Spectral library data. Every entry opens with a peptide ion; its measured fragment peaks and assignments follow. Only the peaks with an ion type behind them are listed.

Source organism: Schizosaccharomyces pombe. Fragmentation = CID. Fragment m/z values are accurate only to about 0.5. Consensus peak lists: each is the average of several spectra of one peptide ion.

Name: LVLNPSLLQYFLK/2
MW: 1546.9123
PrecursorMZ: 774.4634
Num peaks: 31
326.10 2 b3
407.30 4 y3
412.30 2 a4
440.20 9 b4
555.00 28 y9++
570.30 9 y4
612.00 7 y10++
668.40 14 y11++
698.40 11 y5
699.50 2 y5 M+1
737.40 5 b7
765.50 4 precursor-H2O++
811.50 20 y6
812.50 4 y6 M+1
833.40 4 b8-NH3
850.50 4 b8
978.60 4 b9
1011.50 6 y8
1012.60 3 y8 M+1
1090.50 2 y9-H2O
1108.60 100 y9
1109.60 32 y9 M+1
1141.70 3 b10
1222.60 23 y10
1223.70 9 y10 M+1
1271.70 2 b11-NH3
1335.70 15 y11
1336.70 6 y11 M+1
1384.70 3 b12-NH3
1401.70 3 b12
1402.80 2 b12 M+1
Conf.: 99%

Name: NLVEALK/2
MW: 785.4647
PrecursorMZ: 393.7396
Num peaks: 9
200.10 31 a2
228.10 23 b2
327.10 5 b3
331.20 2 y3
336.80 2 y6++
385.00 26 precursor-H2O++
460.30 12 y4
559.30 100 y5
560.30 4 y5 M+1
Conf.: 98%

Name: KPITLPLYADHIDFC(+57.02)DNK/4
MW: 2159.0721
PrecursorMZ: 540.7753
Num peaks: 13
261.10 4 y2
325.70 12 b6++
376.00 3 y3
466.80 13 y11+++
499.20 4 b9++
553.20 19 b5
582.20 6 y9++
617.90 28 y10++
699.40 100 y11++
739.40 3 b13++
755.90 15 y12++
763.30 6 b7
804.40 10 y13++
Conf.: 99%

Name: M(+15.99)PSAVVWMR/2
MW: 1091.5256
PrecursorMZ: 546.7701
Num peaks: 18
245.10 7 b2
306.20 4 y2
314.10 2 b3-H2O
385.10 2 b4-H2O
492.20 16 y3
493.40 2 y3 M+1
502.10 4 b5
537.90 100 precursor-H2O++
591.20 14 y4
690.30 11 y5
691.40 2 y5 M+1
761.40 11 y6
762.40 3 y6 M+1
830.30 9 y7-H2O
848.40 17 y7
849.40 5 y7 M+1
945.50 3 y8
946.40 1 y8 M+1
Conf.: 99%

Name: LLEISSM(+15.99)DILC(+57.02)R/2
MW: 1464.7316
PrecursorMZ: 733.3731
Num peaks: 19
335.20 36 y2
356.10 16 b3
448.20 50 y3
469.30 9 b4
561.40 17 y4
659.40 7 y5-NH3
676.30 25 y5
823.20 17 y6
905.40 13 b8
910.40 45 y7
911.30 10 y7 M+1
979.40 8 y8-H2O
997.30 100 y8
1018.40 28 b9
1110.50 40 y9
1111.50 20 y9 M+1
1131.60 15 b10
1132.60 13 b10 M+1
1291.70 17 b11
Conf.: 99%

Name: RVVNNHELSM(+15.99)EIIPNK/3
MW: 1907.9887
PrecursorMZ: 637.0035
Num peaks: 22
338.40 5 b3-NH3
358.30 47 y3
359.40 7 y3 M+1
361.00 15 b6++
425.50 59 b7++
471.40 9 y4
481.90 16 b8++
516.50 12 b9-H2O++
525.50 9 b9++
583.40 23 b5
584.50 13 y5
599.00 11 b10++
663.60 72 b11++
702.40 6 b6-H2O
710.90 6 b12-H2O++
720.20 100 b12++
767.70 11 b13-H2O++
776.70 99 b13++
947.60 12 y8
962.60 8 b8
1060.70 14 y9
1061.70 7 y9 M+1
Conf.: 99%